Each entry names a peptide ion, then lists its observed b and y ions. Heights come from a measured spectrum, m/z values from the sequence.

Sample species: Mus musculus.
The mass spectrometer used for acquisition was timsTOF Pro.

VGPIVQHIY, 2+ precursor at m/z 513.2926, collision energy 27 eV
295.165|29% (y2)
367.234|56% (b4)
432.224|30% (y3)
466.302|56% (b5)
560.283|80% (y4)
594.361|40% (b6)
659.351|100% (y5)
731.420|34% (b7)
772.435|67% (y6)
844.504|36% (b8)
869.488|71% (y7)
926.509|6% (y8)

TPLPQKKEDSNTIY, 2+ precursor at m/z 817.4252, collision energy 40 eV
312.192|68% (b3)
396.213|40% (y3)
409.245|56% (b4)
510.256|61% (y4)
597.288|52% (y5)
665.398|11% (b6)
793.493|100% (b7)
922.536|20% (b8)
969.452|23% (y8)
1037.563|62% (b9)
1097.547|48% (y9)

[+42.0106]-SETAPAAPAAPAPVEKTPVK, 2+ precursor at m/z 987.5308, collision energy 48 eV
343.234|15% (y3)
360.140|49% (b3)
431.177|100% (b4)
444.282|33% (y4)
528.230|37% (b5)
572.377|46% (y5)
599.267|29% (b6)
670.304|61% (b7)
701.419|13% (y6)
767.357|31% (b8)
897.540|31% (y8)
968.578|33% (y9)
1065.630|30% (y10)

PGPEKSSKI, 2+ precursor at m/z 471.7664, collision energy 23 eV
347.229|100% (y3)
381.177|66% (b4)
509.272|81% (b5)
562.356|74% (y5)
683.336|60% (b7)
691.398|36% (y6)
788.451|73% (y7)
811.431|60% (b8)
845.473|75% (y8)

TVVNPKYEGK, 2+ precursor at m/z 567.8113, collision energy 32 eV
300.192|45% (b3)
333.177|26% (y3)
414.235|26% (b4)
496.240|21% (y4)
511.287|16% (b5)
624.335|7% (y5)
639.382|7% (b6)
721.388|100% (y6)
802.446|5% (b7)
835.431|44% (y7)
931.488|16% (b8)
934.499|61% (y8)
988.510|6% (b9)
1033.568|11% (y9)

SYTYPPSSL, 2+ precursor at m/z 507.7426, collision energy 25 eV
352.150|42% (b3)
403.219|77% (y4)
500.271|100% (y5)
515.214|67% (b4)
612.266|49% (b5)
663.335|20% (y6)
709.319|38% (b6)
796.351|69% (b7)
883.383|25% (b8)

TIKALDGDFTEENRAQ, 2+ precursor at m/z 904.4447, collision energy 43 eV
414.271|66% (b4)
527.355|12% (b5)
617.300|58% (y5)
642.382|100% (b6)
699.404|25% (b7)
746.343|65% (y6)
814.430|24% (b8)
847.390|11% (y7)
961.499|91% (b9)
994.459|13% (y8)

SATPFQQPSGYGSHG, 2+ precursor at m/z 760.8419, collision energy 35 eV
357.152|36% (y4)
504.245|10% (b5)
520.215|22% (y5)
577.237|36% (y6)
632.304|53% (b6)
664.269|28% (y7)
760.362|34% (b7)
761.321|100% (y8)
889.380|27% (y9)
944.447|22% (b9)
1017.438|26% (y10)